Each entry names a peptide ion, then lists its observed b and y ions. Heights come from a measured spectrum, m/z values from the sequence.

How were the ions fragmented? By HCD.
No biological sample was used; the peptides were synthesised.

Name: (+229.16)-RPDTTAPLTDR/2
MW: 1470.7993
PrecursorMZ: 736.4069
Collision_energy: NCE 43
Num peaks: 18
175.12 100 y1+
290.15 9 y2+
386.27 35 b1+
400.73 8 b5++
436.25 13 b6++
483.32 3 b2+
484.77 18 b7++
541.31 12 b8++
598.35 34 b3+
601.33 13 y5+
649.35 5 b10++
672.37 7 y6+
800.45 7 b5+
871.48 13 b6+
874.46 44 y8+
989.49 4 y9+
1086.54 31 y10+
1297.69 12 b10+

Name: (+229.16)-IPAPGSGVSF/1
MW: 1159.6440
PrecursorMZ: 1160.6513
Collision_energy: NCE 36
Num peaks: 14
166.09 1 y1+
253.12 9 y2+
343.25 100 b1+
440.31 25 b2+
496.24 2 y5+
511.34 35 b3+
553.26 2 y6+
650.31 66 y7+
665.42 2 b5+
721.35 5 y8+
752.45 3 b6+
809.47 5 b7+
818.40 7 y9+
908.54 2 b8+

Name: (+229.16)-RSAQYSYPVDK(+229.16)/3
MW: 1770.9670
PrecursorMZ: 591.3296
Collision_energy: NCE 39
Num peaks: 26
193.64 2 b1++
237.16 3 b2++
272.67 3 b3++
295.69 1 y3++
336.70 22 b4++
344.22 52 y4++
376.28 87 y1+
386.27 3 b1+
418.23 26 b5++
425.75 5 y5++
461.75 96 b6++
473.30 7 b2+
491.30 86 y2+
543.28 41 b7++
590.37 51 y3+
591.81 17 b8++
641.34 3 b9++
650.34 1 y9++
672.40 8 b4+
687.42 100 y4+
698.86 9 b10++
835.46 5 b5+
850.49 7 y5+
922.49 20 b6+
937.52 4 y6+
1085.56 11 b7+

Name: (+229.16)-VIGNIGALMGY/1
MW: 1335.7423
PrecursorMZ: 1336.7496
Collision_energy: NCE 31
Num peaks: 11
329.24 42 b1+
370.14 2 y3+
442.32 40 b2+
499.34 18 b3+
613.39 91 b4+
726.47 62 b5+
783.49 56 b6+
854.53 100 b7+
967.61 89 b8+
1098.65 45 b9+
1155.68 19 b10+

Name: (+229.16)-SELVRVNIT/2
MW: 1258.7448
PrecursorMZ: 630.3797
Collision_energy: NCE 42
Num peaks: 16
120.07 3 y1+
233.15 4 y2+
317.20 12 b1+
407.75 19 b5++
446.24 48 b2+
457.29 3 b6++
472.28 1 y8++
514.31 25 b7++
559.33 100 b3+
570.85 4 b8++
602.36 5 y5+
658.40 45 b4+
701.43 6 y6+
814.51 14 y7+
943.56 6 y8+
1027.61 2 b7+

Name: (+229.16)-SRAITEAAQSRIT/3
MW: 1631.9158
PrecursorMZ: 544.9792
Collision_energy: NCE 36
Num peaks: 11
237.16 33 b2++
444.26 100 b6++
476.28 67 y4+
479.78 67 b7++
515.30 100 b8++
579.33 100 b9++
604.34 67 y5+
622.84 33 b10++
675.38 67 y6+
746.42 67 y7+
875.46 33 y8+

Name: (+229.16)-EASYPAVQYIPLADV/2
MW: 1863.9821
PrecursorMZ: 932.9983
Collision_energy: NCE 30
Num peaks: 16
118.09 2 y1+
233.11 4 y2+
304.15 6 y3+
359.21 3 b1+
417.23 4 y4+
430.25 5 b2+
514.29 100 y5+
517.28 10 b3+
627.37 5 y6+
680.35 49 b4+
777.40 2 b5+
848.44 37 b6+
947.50 32 b7+
1075.56 29 b8+
1238.63 29 b9+
1351.71 29 b10+

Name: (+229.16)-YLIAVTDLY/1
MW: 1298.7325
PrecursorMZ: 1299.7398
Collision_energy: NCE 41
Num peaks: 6
393.23 100 b1+
506.32 89 b2+
619.40 43 b3+
690.44 21 b4+
789.51 2 b5+
1005.58 1 b7+

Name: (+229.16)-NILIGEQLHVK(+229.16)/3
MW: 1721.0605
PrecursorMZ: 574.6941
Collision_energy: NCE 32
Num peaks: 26
306.71 73 y3++
344.21 7 b1+
363.25 15 y4++
376.28 78 y1+
427.28 6 y5++
457.30 18 b2+
475.34 100 y2+
491.80 2 y6++
520.31 7 y7++
570.38 42 b3+
576.85 4 y8++
612.40 83 y3+
624.37 34 b9++
633.39 5 y9++
673.90 10 b10++
683.47 44 b4+
689.93 3 y10++
725.49 18 y4+
740.49 23 b5+
853.55 4 y5+
869.53 38 b6+
982.59 1 y6+
997.59 47 b7+
1039.61 7 y7+
1110.67 34 b8+
1152.69 2 y8+

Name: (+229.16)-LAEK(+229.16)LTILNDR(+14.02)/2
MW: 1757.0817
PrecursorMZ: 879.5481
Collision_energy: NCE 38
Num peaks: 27
189.13 100 y1+
304.16 8 y2+
343.25 32 b1+
414.29 17 b2+
418.20 3 y3+
507.34 4 b5++
531.29 6 y4+
543.33 13 b3+
557.87 21 b6++
608.38 12 y8++
614.41 21 b7++
644.37 3 y5+
670.95 17 b8++
672.91 5 y9++
708.42 13 y10++
727.97 8 b9++
745.42 13 y6+
785.48 32 b10++
858.50 9 y7+
900.59 13 b4+
1013.68 10 b5+
1114.72 9 b6+
1215.76 8 y8+
1227.81 7 b7+
1344.80 4 y9+
1415.84 17 y10+
1569.96 25 b10+

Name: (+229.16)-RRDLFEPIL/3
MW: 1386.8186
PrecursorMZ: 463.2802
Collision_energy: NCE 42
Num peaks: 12
132.10 49 y1+
271.69 25 b2++
329.20 55 b3++
385.75 41 b4++
459.28 46 b5++
501.78 26 y8++
523.80 100 b6++
542.37 2 b2+
572.33 54 b7++
657.40 4 b3+
770.48 3 b4+
846.46 3 y7+

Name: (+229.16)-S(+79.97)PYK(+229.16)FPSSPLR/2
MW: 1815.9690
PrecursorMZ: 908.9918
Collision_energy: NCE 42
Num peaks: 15
175.12 100 y1+
280.16 5 y5++
288.20 6 y2+
385.26 46 y3+
397.17 30 b1+
472.29 21 y4+
559.32 14 y5+
580.85 9 y8++
656.37 68 y6+
662.38 5 y9++
710.91 37 y10++
803.44 37 y7+
1160.70 8 y8+
1323.76 4 y9+
1420.81 25 y10+